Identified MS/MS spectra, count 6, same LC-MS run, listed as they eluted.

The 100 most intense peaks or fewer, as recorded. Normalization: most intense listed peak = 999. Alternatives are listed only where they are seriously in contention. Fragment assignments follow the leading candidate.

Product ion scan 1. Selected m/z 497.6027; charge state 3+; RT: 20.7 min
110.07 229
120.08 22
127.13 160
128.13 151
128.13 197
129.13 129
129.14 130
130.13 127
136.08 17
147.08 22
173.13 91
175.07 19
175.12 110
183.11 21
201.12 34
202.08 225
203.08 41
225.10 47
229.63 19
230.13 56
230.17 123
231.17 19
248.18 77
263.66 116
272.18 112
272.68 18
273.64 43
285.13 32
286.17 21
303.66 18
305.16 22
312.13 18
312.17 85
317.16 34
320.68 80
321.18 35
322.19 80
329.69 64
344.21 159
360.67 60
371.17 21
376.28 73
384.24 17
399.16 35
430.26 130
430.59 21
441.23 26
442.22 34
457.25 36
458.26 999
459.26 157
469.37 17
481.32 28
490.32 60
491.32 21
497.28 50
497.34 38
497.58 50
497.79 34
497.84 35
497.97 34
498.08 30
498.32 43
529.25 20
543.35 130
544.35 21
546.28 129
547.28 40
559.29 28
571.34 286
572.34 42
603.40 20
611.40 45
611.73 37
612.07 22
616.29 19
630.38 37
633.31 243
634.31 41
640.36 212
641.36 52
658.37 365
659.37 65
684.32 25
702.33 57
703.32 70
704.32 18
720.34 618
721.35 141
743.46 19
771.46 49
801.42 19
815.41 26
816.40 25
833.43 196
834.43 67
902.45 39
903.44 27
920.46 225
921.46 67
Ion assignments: 175.12 y1 | 322.19 y2 | 230.13 y3^2 | 546.28 y4 | 273.64 y4^2 | 633.31 y5 | 317.16 y5^2 | 720.34 y6 | 360.67 y6^2 | 833.43 y7 | 920.46 y8 | 344.21 b1 | 458.26 b2 | 571.34 b3 | 658.37 b4 | 771.46 b5 | 305.16 y2-NH3 | 442.22 y3-NH3 | 529.25 y4-NH3 | 616.29 y5-NH3 | 702.33 y6-H2O | 703.32 y6-NH3 | 815.41 y7-H2O | 816.40 y7-NH3 | 902.45 y8-H2O | 903.44 y8-NH3 | 441.23 b2-NH3 | 640.36 b4-H2O | 430.26 a2 | 543.35 a3 | 630.38 a4 | 743.46 a5 | 147.08 int. SS-CO | 173.13 int. IS-CO | 175.07 int. SS | 183.11 int. IS-H2O | 201.12 int. IS | 225.10 int. SH | 285.13 int. HF | 312.13 int. SSH | 399.16 int. SSSH | 110.07 H immonium | 120.08 F immonium | 230.17 tag ion | 127.13 tag reporter | 128.13 tag reporter | 128.13 tag reporter | 129.13 tag reporter | 129.14 tag reporter | 130.13 tag reporter | 231.17 tag ion isotope | 459.26 b2 isotope | 544.35 a3 isotope | 547.28 y4 isotope | 572.34 b3 isotope | 634.31 y5 isotope | 641.36 b4-H2O isotope | 659.37 b4 isotope | 704.32 y6-NH3 isotope | 721.35 y6 isotope | 834.43 y7 isotope | 921.46 y8 isotope
Call: [TMT6plex]-NNISLSSSHFR
Est. probability: 99%
Other possibilities: none
Explained intensity: 80%
Cleavages seen: 10 of 10
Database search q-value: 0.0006
Stretches of unproven order: none

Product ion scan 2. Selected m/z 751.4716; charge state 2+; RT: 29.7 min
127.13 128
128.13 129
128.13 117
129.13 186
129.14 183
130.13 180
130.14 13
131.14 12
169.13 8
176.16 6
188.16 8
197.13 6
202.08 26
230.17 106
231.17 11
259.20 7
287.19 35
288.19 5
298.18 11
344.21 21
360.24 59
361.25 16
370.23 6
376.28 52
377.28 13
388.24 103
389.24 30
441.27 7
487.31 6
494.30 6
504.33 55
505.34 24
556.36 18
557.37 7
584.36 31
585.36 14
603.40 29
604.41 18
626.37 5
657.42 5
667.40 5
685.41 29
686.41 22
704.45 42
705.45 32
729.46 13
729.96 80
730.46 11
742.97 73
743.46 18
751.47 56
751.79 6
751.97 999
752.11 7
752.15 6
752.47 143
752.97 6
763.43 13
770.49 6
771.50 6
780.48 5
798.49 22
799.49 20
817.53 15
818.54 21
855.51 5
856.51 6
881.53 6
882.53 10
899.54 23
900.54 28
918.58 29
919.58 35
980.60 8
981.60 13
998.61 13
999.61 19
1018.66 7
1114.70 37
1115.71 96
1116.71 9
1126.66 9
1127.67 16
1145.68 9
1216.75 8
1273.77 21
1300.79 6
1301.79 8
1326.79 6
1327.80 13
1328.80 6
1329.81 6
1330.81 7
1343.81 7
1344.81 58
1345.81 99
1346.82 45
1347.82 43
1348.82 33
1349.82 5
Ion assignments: 376.28 y1 | 504.33 y2 | 603.40 y3 | 704.45 y4 | 817.53 y5 | 918.58 y6 | 1114.70 y8 | 287.19 b1 | 388.24 b2 | 584.36 b4 | 685.41 b5 | 798.49 b6 | 899.54 b7 | 998.61 b8 | 1126.66 b9 | 487.31 y2-NH3 | 370.23 b2-H2O | 667.40 b5-H2O | 780.48 b6-H2O | 881.53 b7-H2O | 980.60 b8-H2O | 259.20 a1 | 360.24 a2 | 556.36 a4 | 657.42 a5 | 770.49 a6 | 751.47 precursor^2 | 169.13 int. PV-CO | 197.13 int. PV | 298.18 int. TPV | 230.17 tag ion | 127.13 tag reporter | 128.13 tag reporter | 128.13 tag reporter | 129.13 tag reporter | 129.14 tag reporter | 130.13 tag reporter | 130.14 tag reporter | 131.14 tag reporter | 231.17 tag ion isotope | 288.19 b1 isotope | 361.25 a2 isotope | 377.28 y1 isotope | 389.24 b2 isotope | 505.34 y2 isotope | 557.37 a4 isotope | 585.36 b4 isotope | 604.41 y3 isotope | 686.41 b5 isotope | 705.45 y4 isotope | 771.50 a6 isotope | 799.49 b6 isotope
Call: [TMT6plex]-GTPVTLTVQK[TMT6plex]
Est. probability: 99%
Other possibilities: none
Explained intensity: 49%
Cleavages seen: 8 of 9
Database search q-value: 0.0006
Stretches of unproven order: P3-V4

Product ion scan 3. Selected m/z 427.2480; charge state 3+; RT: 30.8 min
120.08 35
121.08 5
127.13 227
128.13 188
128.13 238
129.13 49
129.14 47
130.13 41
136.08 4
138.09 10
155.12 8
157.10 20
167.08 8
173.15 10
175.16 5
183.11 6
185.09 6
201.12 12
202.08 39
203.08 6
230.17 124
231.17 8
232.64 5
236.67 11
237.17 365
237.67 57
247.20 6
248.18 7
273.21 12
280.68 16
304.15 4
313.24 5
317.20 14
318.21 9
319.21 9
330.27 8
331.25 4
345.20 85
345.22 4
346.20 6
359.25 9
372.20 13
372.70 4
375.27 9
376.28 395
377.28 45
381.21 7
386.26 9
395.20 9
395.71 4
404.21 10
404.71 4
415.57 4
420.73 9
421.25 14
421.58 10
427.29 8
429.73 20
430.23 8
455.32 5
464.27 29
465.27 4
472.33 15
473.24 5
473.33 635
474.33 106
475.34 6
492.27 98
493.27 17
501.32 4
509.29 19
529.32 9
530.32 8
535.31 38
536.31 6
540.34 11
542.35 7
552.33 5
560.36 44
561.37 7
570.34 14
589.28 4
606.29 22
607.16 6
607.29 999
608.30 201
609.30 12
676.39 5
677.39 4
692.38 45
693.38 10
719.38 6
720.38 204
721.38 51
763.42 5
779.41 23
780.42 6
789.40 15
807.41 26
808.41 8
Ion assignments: 376.28 y1 | 473.33 y2 | 237.17 y2^2 | 560.36 y3 | 280.68 y3^2 | 345.20 b1 | 492.27 b2 | 607.29 b3 | 720.38 b4 | 807.41 b5 | 359.25 y1-NH3 | 455.32 y2-H2O | 542.35 y3-H2O | 589.28 b3-H2O | 789.40 b5-H2O | 317.20 a1 | 464.27 a2 | 692.38 a4 | 779.41 a5 | 421.25 precursor-H2O^3 | 157.10 int. SP-CO | 167.08 int. SP-H2O | 183.11 int. LS-H2O | 185.09 int. SP | 201.12 int. LS | 120.08 F immonium | 230.17 tag ion | 127.13 tag reporter | 128.13 tag reporter | 128.13 tag reporter | 129.13 tag reporter | 129.14 tag reporter | 130.13 tag reporter | 121.08 F immonium isotope | 231.17 tag ion isotope | 237.67 y2^2 isotope | 346.20 b1 isotope | 377.28 y1 isotope | 421.58 precursor-H2O^3 isotope | 465.27 a2 isotope | 474.33 y2 isotope | 475.34 y2 2nd isotope | 493.27 b2 isotope | 561.37 y3 isotope | 608.30 b3 isotope | 609.30 b3 2nd isotope | 693.38 a4 isotope | 721.38 b4 isotope | 780.42 a5 isotope | 808.41 b5 isotope
Call: [TMT6plex]-DFDLSPK[TMT6plex]
Est. probability: 99%
Other possibilities: none
Explained intensity: 91%
Cleavages seen: 6 of 6
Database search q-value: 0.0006
Protein match: Choloylglycine hydrolase (AOB46_21745, A0A0N0ZUE1)
Position in protein: 309-315
Stretches of unproven order: none

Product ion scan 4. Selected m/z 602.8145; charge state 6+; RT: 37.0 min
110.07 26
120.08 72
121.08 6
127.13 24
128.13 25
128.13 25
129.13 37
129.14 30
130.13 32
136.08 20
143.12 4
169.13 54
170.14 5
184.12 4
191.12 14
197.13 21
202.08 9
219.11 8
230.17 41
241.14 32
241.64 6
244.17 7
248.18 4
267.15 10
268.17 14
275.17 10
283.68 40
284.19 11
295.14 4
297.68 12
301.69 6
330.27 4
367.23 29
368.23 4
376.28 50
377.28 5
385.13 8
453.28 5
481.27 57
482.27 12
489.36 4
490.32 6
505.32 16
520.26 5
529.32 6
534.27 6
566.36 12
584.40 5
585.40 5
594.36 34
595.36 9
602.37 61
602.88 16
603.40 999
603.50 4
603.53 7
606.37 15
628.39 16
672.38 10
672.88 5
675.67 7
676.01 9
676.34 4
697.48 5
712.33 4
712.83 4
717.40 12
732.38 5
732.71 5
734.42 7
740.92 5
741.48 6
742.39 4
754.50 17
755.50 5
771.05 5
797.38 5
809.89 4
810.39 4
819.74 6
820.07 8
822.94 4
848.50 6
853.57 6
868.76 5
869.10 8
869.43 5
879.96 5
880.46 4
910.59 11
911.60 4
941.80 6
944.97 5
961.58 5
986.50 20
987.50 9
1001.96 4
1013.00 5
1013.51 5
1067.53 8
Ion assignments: 376.28 y1 | 505.32 y2 | 301.69 y3^2 | 717.40 y4 | 986.50 y7 | 672.38 y8^2 | 740.92 y9^2 | 879.96 y11^2 | 1013.00 y13^2 | 675.67 y13^3 | 732.38 y15^3 | 819.74 y17^3 | 868.76 y18^3 | 367.23 b1 | 184.12 b1^2 | 481.27 b2 | 241.14 b2^2 | 594.36 b3 | 297.68 b3^2 | 453.28 a2 | 566.36 a3 | 169.13 int. PV-CO | 191.12 int. AF-CO | 197.13 int. PV | 219.11 int. AF | 267.15 int. FF-CO | 268.17 int. PVA | 295.14 int. FF | 385.13 int. PGDD | 110.07 H immonium | 120.08 F immonium | 136.08 Y immonium | 230.17 tag ion | 127.13 tag reporter | 128.13 tag reporter | 128.13 tag reporter | 129.13 tag reporter | 129.14 tag reporter | 130.13 tag reporter | 121.08 F immonium isotope | 170.14 int. PV-CO isotope | 241.64 b2^2 isotope | 368.23 b1 isotope | 377.28 y1 isotope | 482.27 b2 isotope | 595.36 b3 isotope | 672.88 y8^2 isotope | 676.01 y13^3 isotope | 676.34 y13^3 2nd isotope | 732.71 y15^3 isotope | 820.07 y17^3 isotope | 869.10 y18^3 isotope | 869.43 y18^3 2nd isotope | 880.46 y11^2 isotope | 987.50 y7 isotope | 1013.51 y13^2 isotope
Call: [TMT6plex]-HNIPVAFFFDGIHEDYHK[TMT6plex]PGDDPEK[TMT6plex]
Est. probability: 99%
Other possibilities: none
Explained intensity: 40%
Cleavages seen: 15 of 24
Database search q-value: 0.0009
Protein match: M28 family peptidase (EU348_21680, A0A411DTE9)
Position in protein: 290-314
Stretches of unproven order: P4-F7, F9-D10, G11-I12, H13-E14, D15-Y16, P19-D21

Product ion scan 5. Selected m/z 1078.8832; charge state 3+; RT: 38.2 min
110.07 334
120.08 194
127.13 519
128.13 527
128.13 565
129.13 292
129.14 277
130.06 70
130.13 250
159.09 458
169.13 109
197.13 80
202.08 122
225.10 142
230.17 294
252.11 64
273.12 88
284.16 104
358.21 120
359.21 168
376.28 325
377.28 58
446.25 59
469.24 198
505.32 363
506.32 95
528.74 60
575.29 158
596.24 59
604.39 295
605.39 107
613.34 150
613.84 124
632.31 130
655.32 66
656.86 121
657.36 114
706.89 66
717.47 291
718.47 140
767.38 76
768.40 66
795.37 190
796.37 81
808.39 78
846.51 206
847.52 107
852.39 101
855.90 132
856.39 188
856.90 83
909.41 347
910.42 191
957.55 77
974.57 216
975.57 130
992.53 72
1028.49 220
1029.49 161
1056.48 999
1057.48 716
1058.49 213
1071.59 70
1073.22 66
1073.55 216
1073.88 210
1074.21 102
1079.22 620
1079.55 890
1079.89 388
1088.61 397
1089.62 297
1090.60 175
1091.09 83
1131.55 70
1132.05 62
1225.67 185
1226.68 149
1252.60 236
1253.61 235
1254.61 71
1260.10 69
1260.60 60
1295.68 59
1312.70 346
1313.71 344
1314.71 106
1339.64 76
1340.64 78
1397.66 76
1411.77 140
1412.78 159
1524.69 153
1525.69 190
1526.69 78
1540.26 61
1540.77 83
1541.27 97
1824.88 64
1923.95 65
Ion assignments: 376.28 y1 | 505.32 y2 | 604.39 y3 | 717.47 y4 | 846.51 y5 | 974.57 y6 | 1088.61 y7 | 1225.67 y8 | 613.34 y8^2 | 1312.70 y9 | 656.86 y9^2 | 1411.77 y10 | 359.21 b1 | 446.25 b2 | 575.29 b3 | 632.31 b4 | 795.37 b5 | 852.39 b6 | 909.41 b7 | 1056.48 b8 | 1252.60 b10 | 1339.64 b11 | 957.55 y6-NH3 | 1071.59 y7-NH3 | 1295.68 y9-NH3 | 767.38 a5 | 1028.49 a8 | 1073.22 precursor-NH3^3 | 169.13 int. PV-CO | 197.13 int. PV | 225.10 int. SH | 252.11 int. HN | 273.12 int. SGQ | 284.16 int. PVS | 469.24 int. PVSGQ | 655.32 int. PVSGQW | 110.07 H immonium | 120.08 F immonium | 159.09 W immonium | 230.17 tag ion | 127.13 tag reporter | 128.13 tag reporter | 128.13 tag reporter | 129.13 tag reporter | 129.14 tag reporter | 130.13 tag reporter | 377.28 y1 isotope | 506.32 y2 isotope | 605.39 y3 isotope | 613.84 y8^2 isotope | 657.36 y9^2 isotope | 718.47 y4 isotope | 796.37 b5 isotope | 847.52 y5 isotope | 910.42 b7 isotope | 975.57 y6 isotope | 1029.49 a8 isotope | 1057.48 b8 isotope | 1058.49 b8 2nd isotope | 1073.55 precursor-NH3^3 isotope | 1073.88 precursor-NH3^3 2nd isotope | 1074.21 precursor-NH3^3 3rd isotope | 1089.62 y7 isotope | 1226.68 y8 isotope | 1253.61 b10 isotope | 1254.61 b10 2nd isotope | 1313.71 y9 isotope | 1314.71 y9 2nd isotope | 1340.64 b11 isotope | 1412.78 y10 isotope
Call: [TMT6plex]-ESEGYGGFPVSGQWLVSHNQELVEK[TMT6plex]
Est. probability: 99%
Other possibilities: none
Explained intensity: 77%
Cleavages seen: 20 of 24
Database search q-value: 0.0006
Stretches of unproven order: P9-V10, G12-L15

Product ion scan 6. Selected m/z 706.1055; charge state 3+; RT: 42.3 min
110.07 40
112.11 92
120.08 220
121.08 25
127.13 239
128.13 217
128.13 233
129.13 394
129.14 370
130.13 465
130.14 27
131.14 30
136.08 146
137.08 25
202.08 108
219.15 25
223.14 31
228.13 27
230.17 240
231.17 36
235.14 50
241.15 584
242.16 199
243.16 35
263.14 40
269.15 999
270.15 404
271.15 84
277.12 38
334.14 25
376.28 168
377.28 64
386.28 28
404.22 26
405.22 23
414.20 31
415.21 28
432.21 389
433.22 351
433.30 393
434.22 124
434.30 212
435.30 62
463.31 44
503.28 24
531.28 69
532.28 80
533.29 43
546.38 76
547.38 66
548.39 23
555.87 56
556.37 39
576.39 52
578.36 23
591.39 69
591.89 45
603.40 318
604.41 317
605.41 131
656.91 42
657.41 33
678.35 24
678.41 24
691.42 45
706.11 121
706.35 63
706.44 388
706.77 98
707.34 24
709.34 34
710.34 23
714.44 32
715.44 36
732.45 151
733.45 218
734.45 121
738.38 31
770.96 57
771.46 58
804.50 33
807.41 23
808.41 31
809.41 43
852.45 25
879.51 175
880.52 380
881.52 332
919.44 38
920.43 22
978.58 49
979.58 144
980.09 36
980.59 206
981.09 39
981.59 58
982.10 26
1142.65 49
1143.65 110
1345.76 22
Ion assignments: 376.28 y1 | 463.31 y2 | 576.39 y3 | 691.42 y4 | 804.50 y5 | 1345.76 y10 | 386.28 b3^2 | 555.87 b6^2 | 591.39 b7^2 | 656.91 b8^2 | 770.96 b10^2 | 706.11 precursor^3 | 230.17 tag ion | 127.13 tag reporter | 128.13 tag reporter | 128.13 tag reporter | 129.13 tag reporter | 129.14 tag reporter | 130.13 tag reporter | 130.14 tag reporter | 131.14 tag reporter | 231.17 tag ion isotope | 377.28 y1 isotope | 556.37 b6^2 isotope | 591.89 b7^2 isotope | 657.41 b8^2 isotope | 771.46 b10^2 isotope
Call: [TMT6plex]-ALK[TMT6plex]PIEAMLDLSK[TMT6plex]
Est. probability: 90%
Other possibilities: none
Explained intensity: 26%
Cleavages seen: 8 of 12
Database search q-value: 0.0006
Stretches of unproven order: A1-K3, P4-E6

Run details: Taxonomy: Chryseobacterium sp. P567. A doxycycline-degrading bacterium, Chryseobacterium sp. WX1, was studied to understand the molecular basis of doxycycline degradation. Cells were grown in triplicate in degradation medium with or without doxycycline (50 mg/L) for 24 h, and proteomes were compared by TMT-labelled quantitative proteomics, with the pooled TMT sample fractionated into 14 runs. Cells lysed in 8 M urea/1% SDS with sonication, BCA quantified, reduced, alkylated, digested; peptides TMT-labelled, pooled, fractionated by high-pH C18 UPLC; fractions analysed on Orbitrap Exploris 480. Experimental condition: strain: WX1; material: cells; time: 24 h; medium: doxycycline degradation medium. Proteolysis: trypsin. These are HCD spectra acquired on Orbitrap Exploris 480.